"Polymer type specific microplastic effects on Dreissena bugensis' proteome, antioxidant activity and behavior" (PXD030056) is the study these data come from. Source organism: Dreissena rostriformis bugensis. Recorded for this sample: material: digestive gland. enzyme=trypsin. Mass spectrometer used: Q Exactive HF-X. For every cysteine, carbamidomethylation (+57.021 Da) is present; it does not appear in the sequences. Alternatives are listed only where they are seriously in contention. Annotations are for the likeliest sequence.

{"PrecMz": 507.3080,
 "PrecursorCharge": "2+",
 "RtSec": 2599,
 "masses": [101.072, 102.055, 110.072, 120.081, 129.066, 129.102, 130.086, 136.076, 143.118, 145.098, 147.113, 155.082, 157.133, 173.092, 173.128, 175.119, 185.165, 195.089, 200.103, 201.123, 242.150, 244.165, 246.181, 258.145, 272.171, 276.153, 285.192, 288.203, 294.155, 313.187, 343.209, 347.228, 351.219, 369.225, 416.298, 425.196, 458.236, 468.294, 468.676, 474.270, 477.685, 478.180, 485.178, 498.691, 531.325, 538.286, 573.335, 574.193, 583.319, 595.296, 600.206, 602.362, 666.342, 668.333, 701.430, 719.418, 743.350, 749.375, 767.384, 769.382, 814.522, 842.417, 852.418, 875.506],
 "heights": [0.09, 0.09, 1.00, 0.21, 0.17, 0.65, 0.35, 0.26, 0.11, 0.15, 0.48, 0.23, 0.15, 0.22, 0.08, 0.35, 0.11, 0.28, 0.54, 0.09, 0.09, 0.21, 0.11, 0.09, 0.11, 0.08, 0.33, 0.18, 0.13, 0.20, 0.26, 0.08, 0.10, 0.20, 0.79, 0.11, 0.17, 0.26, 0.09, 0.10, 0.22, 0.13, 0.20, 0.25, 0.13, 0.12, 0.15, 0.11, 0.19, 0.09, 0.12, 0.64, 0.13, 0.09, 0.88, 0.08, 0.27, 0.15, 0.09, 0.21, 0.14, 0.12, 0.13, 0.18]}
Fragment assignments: 147.113 (y1); 416.298 (y3); 531.325 (y4); 602.362 (y5); 701.430 (y6); 351.219 (y6 2+); 814.522 (y7); 129.066 (b2); 200.103 (b3); 313.187 (b4); 129.102 (y1-H2O); 130.086 (y1-NH3); 101.072 (a2); 285.192 (a4); 242.150 (int GAI)
Suggested sequence: AGAIVADIRK, 99%
Modifications: none; Calculated monoisotopic mass: 1012.6029 Da; Mass error: -1.5 ppm; Share of listed intensity explained: 39%; Protein: Elongation factor EFG domain-containing protein (DPMN_107684, A0A9D4QL98); Protein positions: 99-108; Observed mass: 1012.601 Da
Apparently also in the isolation window: HGVMIGATVK, charge 2, m/z 506.78; its peaks: 195.089 (b2); 246.181 (y2); 294.155 (b3); 347.228 (y3); 425.196 (b4); 666.342 (b7); 767.384 (b8); 875.506 (y9)